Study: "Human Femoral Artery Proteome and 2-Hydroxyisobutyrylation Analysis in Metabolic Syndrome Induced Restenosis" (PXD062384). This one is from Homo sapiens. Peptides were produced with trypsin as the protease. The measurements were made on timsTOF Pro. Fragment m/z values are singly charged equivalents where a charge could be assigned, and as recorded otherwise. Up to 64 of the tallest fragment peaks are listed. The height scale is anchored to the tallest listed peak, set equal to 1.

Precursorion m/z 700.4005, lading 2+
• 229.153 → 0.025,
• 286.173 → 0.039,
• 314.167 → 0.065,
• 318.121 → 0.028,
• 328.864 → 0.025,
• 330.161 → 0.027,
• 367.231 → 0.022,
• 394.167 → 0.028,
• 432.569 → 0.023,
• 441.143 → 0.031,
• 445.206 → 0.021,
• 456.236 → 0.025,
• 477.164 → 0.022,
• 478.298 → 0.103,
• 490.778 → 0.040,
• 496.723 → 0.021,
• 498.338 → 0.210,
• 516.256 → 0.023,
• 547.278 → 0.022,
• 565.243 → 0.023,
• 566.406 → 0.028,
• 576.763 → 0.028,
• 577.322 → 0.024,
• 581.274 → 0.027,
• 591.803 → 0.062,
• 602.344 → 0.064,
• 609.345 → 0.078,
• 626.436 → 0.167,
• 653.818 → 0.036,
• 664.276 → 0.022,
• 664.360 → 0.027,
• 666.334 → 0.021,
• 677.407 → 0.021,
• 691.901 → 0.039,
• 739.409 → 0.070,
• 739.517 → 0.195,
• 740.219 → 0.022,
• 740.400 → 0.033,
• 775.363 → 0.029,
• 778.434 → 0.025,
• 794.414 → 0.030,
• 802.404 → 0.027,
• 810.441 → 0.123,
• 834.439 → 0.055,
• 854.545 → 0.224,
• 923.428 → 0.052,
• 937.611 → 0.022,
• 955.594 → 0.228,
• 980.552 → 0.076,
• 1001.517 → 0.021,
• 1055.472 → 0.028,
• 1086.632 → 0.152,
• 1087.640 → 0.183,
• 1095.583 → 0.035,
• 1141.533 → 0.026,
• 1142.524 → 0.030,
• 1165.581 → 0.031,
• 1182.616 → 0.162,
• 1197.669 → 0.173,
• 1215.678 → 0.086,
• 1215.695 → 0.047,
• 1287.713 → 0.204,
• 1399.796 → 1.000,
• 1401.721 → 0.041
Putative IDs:
* IAEMTDIKPILR (very strong, 99%)
PTMs: none; Chemical formula: C62H110N16O18S; Share of listed intensity explained: 60%; Protein: Presequence protease, mitochondrial (PITRM1, Q5JRX3); Measured neutral mass: 1398.786 Da; Residues the ladder does not order: I1-A2, P9-R12
Matched peaks:
286.173	a3
314.167	b3
445.206	b4
477.164	internal EMTD
478.298	y8^2+
498.338	y4
626.436	y5
691.901	p-NH3^2+
739.517	y6
854.545	y7
955.594	y8
1086.632	y9
1087.640	y9 isotope
1095.583	b10-NH3
1197.669	y10-H2O
1215.678	y10
1399.796	p